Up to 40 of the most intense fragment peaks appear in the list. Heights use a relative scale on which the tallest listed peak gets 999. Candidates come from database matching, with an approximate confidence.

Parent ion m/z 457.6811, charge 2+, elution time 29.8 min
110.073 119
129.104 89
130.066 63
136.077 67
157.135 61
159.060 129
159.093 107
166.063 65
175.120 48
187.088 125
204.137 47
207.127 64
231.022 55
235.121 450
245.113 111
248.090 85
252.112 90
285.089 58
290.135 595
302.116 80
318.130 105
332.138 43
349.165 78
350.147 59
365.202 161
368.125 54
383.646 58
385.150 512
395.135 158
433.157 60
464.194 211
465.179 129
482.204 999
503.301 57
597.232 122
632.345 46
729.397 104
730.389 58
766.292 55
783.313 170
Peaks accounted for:
  248.09 y2 +ND
  385.15 y3 +H
  482.20 y4 +P
  597.23 y5 +D
  783.31 y6 +W
  318.13 b2 +MW
  433.16 b3 +D
  368.13 y3-NH3
  464.19 y4-H2O
  465.18 y4-NH3
  766.29 y6-NH3
  383.65 y6-NH3^2
  290.14 a2
  207.13 PH-CO internal
  235.12 PH internal
  252.11 HN internal
  302.12 WD internal
  349.17 PHN internal
  350.15 DPH internal
  110.07 imm H
  159.09 imm W
Possible identities: {"MWDPHND": "firm"}
Chemical formula: C39H51N11O13S | Calculated monoisotopic mass: 913.3389 Da | Cleavages seen: 5 of 6 | Observed mass: 913.348 Da

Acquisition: The sample originates from Homo sapiens. Fragmentation mode: HCD.